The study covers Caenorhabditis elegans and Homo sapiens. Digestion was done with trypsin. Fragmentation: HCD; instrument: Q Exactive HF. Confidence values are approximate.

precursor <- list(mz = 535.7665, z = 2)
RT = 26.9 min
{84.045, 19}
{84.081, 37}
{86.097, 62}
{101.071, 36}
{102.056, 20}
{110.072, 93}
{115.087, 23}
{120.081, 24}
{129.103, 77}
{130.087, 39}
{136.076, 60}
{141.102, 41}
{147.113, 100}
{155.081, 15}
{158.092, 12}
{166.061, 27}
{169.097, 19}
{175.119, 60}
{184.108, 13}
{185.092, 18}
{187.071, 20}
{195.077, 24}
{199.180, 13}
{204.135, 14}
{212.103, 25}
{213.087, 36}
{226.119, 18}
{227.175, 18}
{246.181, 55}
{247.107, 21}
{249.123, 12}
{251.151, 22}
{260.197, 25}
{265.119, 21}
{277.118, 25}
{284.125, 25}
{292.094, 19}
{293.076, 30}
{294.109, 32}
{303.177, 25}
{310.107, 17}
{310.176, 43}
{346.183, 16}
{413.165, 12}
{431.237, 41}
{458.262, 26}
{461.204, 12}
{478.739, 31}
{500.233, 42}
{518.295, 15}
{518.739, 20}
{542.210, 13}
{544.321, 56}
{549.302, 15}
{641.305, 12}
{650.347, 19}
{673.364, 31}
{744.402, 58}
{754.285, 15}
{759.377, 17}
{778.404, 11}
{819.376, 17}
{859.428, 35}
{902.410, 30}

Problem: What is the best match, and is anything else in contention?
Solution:
1. NPDAELQQR - 99%

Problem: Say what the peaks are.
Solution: y1 +R at 175.119; y2 +Q at 303.177; y3 +Q at 431.237; y4 +L at 544.321; y5 +E at 673.364; y6 +A at 744.402; y7 +D at 859.428; y8(2+) +P at 478.739; b2 +NP at 212.103; y1-NH3 at 158.092; b2-NH3 at 195.077; b3-NH3 at 310.107; a2 at 184.108; internal-PDA at 284.125; internal-PDAE at 413.165; immonium E-H2O at 84.045; immonium L/I at 86.097; immonium Q at 101.071; immonium E at 102.056

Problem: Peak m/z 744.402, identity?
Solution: The peak at m/z 744.402 belongs to y6, i.e. the last 6 residues (AELQQR), charge 1+.